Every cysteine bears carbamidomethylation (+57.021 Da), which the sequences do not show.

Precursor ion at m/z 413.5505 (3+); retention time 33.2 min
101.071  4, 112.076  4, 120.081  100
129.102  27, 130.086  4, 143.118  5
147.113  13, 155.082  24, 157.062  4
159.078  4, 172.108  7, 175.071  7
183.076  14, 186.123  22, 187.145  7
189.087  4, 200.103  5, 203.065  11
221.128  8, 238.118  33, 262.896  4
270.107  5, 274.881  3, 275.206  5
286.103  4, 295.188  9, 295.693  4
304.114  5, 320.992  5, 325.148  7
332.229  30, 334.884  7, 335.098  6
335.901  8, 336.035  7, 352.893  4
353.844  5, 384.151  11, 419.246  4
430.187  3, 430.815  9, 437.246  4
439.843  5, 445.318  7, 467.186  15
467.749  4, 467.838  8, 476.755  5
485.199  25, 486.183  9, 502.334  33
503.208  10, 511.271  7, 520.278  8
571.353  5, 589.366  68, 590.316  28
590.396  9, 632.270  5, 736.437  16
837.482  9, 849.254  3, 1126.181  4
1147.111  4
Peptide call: QASDTFSGIGKK - very high
Mods: none | Monoisotopic mass: 1237.6303 Da | Precursor error: -0.5 ppm | Explained intensity: 68% | Bonds covered: 10 of 11 | Observed mass: 1237.630 Da | Residues the ladder does not order: Q1-A2
Assignments:
F immonium: 120.081
y6: 589.366
y5: 502.334
y3: 332.229
y1-H2O: 129.102
b5-H2O: 485.199
int GK: 186.123
y7: 736.437
b2-NH3: 183.076
y1: 147.113
b4-H2O: 384.151
int SD: 203.065
b5: 503.208
y8: 837.482
b5-NH3: 486.183
y6++: 295.188
y10++: 520.278
y4: 445.318
y10-H2O++: 511.271
a2: 172.108
int SD-CO: 175.071
int SDT: 304.114
b3-NH3: 270.107
b6-H2O: 632.270
y9++: 476.755
b2: 200.103
y6-H2O: 571.353
y2: 275.206
a1: 101.071
y8++: 419.246
int SDT-H2O: 286.103
y1-NH3: 130.086
int AS: 159.078
y9-H2O++: 467.749

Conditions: Sample from Homo sapiens. Method used for fragmentation: HCD.